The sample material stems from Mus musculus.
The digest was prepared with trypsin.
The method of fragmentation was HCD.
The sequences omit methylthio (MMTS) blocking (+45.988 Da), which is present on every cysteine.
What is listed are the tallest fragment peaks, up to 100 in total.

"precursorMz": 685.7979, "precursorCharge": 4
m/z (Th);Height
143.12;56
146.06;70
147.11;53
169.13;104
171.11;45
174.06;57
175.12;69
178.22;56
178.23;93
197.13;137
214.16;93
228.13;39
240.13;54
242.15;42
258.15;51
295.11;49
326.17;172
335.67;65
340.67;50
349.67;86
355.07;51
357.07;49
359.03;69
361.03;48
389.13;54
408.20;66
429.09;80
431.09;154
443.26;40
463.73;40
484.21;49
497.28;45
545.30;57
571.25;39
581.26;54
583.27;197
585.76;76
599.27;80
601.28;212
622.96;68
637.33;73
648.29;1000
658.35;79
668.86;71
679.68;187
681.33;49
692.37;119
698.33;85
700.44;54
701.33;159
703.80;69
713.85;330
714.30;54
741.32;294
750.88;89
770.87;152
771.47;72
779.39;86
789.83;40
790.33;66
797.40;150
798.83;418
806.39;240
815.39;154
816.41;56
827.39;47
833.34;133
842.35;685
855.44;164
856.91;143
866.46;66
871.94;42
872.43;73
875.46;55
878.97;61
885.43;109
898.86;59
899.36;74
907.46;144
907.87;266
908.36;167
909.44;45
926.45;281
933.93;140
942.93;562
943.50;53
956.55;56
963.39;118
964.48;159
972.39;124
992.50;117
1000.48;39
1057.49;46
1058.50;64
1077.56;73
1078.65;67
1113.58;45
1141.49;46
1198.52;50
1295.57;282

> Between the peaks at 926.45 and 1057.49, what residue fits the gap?
A residue mass of 131.04, that of methionine (M), matches the observed gap of 131.04.

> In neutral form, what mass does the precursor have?
Evaluating 4 × (m/z − 1.00728) gives 2739.162 Da.

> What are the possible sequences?
EKEDVPVEMSN[+0.9840]GEPGCHYFEQLR
Certainty: high, 99%
Could also be: -

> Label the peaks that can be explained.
{"169.13": "int VP-CO", "175.12": "y1", "197.13": "int VP", "214.16": "int QL-CO", "240.13": "b2-H2O", "242.15": "int QL", "258.15": "b2", "326.17": "int PVE", "340.67": "b6-H2O^2+", "349.67": "b6^2+", "389.13": "int SN[+0.9840]GE", "463.73": "b8^2+", "484.21": "b4-H2O", "545.30": "y4", "571.25": "y8^2+", "583.27": "b5-H2O", "601.28": "b5", "648.29": "y10^2+", "692.37": "y5", "698.33": "b6", "703.80": "y11-H2O^2+", "714.30": "b13-H2O^2+", "741.32": "y12^2+", "779.39": "b7-H2O", "789.83": "y13-H2O^2+", "790.33": "y13-H2O^2+ iso1", "797.40": "b7", "798.83": "y13^2+", "833.34": "y14-H2O^2+", "842.35": "y14^2+", "855.44": "y6", "898.86": "y15-H2O^2+", "899.36": "y15-NH3^2+", "907.87": "y15^2+", "926.45": "b8", "963.39": "y16-H2O^2+", "972.39": "y16^2+", "992.50": "y7", "1057.49": "b9", "1141.49": "y8", "1198.52": "y9", "1295.57": "y10"}

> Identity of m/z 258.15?
Assignment for m/z 258.15: b2, i.e. the first 2 residues (EK), charge 1+.

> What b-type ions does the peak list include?
b2, b5, b6, b7, b8 and b9.